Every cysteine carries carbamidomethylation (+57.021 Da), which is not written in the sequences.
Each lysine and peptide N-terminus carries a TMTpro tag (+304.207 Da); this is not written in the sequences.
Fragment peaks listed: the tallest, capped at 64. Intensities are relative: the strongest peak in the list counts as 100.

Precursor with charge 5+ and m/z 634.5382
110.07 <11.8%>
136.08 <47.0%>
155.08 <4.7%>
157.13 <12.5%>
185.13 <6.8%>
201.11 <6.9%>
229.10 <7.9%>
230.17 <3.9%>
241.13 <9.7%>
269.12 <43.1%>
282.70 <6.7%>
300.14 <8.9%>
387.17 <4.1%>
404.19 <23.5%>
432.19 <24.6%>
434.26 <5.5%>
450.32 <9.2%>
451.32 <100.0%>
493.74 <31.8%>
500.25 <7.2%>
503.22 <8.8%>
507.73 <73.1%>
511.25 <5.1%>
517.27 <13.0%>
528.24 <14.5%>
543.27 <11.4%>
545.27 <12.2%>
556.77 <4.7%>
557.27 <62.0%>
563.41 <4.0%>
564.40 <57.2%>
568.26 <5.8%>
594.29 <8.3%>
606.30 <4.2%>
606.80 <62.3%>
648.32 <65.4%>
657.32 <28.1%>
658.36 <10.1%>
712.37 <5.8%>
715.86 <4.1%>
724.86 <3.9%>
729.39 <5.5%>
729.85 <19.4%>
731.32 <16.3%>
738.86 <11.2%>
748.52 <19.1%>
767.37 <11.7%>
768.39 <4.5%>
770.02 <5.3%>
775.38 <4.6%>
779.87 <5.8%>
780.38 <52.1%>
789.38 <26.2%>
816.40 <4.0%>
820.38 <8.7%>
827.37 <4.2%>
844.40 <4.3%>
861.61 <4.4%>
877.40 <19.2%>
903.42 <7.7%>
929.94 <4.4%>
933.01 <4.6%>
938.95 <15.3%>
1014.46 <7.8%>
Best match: ECPEGHVVTYTPMAPGNYLIAIK
Reliability: 99%
Modified residues: only the fixed ones
Monoisotopic mass: 3167.6645 Da
Error: -3.1 ppm
Explained intensity: 78%
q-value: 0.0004
Source protein: Filamin-C (FLNC, Q14315)
Protein positions: 2554-2576
Taxon: Homo sapiens
Precursor neutral mass: 3167.655 Da
Residues whose order the peaks leave open: P3-E4, P12-M13, P15-Y18, I20-A21
Explained peaks: imm(H) at 110.07 | imm(Y) at 136.08 | int(PG) at 155.08 | int(IA-CO) at 157.13 | int(IA) at 185.13 | int(PM-CO) at 201.11 | int(PM) at 229.10 | int(PGN) at 269.12 | y2²⁺ at 282.70 | int(PMA) at 300.14 | int(PGNY) at 432.19 | b1 at 434.26 | y1 at 451.32 | b6²⁺ at 507.73 | int(PGNYL) at 545.27 | b7²⁺ at 557.27 | y2 at 564.40 | int(PMAPGN) at 568.26 | b2 at 594.29 | b8²⁺ at 606.80 | b9-H2O²⁺ at 648.32 | b9²⁺ at 657.32 | int(PGNYLI) at 658.36 | b10-H2O²⁺ at 729.85 | b10²⁺ at 738.86 | y4 at 748.52 | b11-H2O²⁺ at 780.38 | b11²⁺ at 789.38 | b4 at 820.38 | y5 at 861.61 | b5 at 877.40 | b13²⁺ at 903.42 | b14-H2O²⁺ at 929.94 | b14²⁺ at 938.95 | b6 at 1014.46

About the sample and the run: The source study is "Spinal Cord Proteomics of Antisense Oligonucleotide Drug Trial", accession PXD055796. The sample comes from Homo sapiens. The digest was prepared with trypsin. Spectra from Orbitrap Astral, fragmentation method HCD.